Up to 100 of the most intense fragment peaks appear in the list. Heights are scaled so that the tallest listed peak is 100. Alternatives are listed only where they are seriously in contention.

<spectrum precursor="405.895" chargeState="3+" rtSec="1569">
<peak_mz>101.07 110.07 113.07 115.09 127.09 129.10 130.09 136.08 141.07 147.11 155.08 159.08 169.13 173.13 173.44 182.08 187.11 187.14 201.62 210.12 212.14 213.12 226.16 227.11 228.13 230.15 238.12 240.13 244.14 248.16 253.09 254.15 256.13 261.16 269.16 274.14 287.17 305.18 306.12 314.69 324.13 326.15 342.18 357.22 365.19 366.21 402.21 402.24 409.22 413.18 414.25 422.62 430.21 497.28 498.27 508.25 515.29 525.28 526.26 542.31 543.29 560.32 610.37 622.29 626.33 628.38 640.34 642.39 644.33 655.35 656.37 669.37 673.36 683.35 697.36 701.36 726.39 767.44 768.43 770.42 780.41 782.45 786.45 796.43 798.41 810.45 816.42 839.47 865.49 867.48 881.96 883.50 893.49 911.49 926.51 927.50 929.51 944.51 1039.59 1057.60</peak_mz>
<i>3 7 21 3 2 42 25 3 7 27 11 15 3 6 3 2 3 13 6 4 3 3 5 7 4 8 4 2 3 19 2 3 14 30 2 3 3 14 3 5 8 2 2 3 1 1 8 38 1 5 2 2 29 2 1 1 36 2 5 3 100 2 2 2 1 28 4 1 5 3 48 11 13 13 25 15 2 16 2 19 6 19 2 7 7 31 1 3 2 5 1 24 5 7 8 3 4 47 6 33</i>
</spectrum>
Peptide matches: {"GTISRGELPGTK": 0.99}
Calculated mass: 1214.6619 Da; Protein match: Prolyl 4-hydroxylase subunit alpha-2 (P4HA2, O15460); Position in protein: 148-159; Neutral mass: 1214.663 Da; Order not fixed by the main ion series: G1-T2, S4-R5, G6-E7
Ions assigned:
ion	m/z
y1-H2O	129.10
y1-NH3	130.09
b2-H2O	141.07
y1	147.11
b2	159.08
y4++	201.62
y2-H2O	230.15
PGT-H2O internal	238.12
y2	248.16
b3-H2O	254.15
PGT internal	256.13
y3-H2O	287.17
y3	305.18
b7-H2O++	342.18
ISR internal	357.22
y4	402.24
ISRG internal	414.25
SRGE internal	430.21
b5-H2O	497.28
b5-NH3	498.27
b5	515.29
a7	673.36
b7-H2O	683.35
b7	701.36
b8-H2O	796.43
y8-H2O	839.47
a9	883.50
b9-H2O	893.49
b9	911.49
y9-H2O	926.51
y9-NH3	927.50
y9	944.51
y10-H2O	1039.59
y10	1057.60

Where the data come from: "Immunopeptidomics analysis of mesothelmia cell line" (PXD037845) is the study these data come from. Source species: Homo sapiens. These are peptides measured without any protease digest. Instrument for these spectra: Orbitrap Fusion.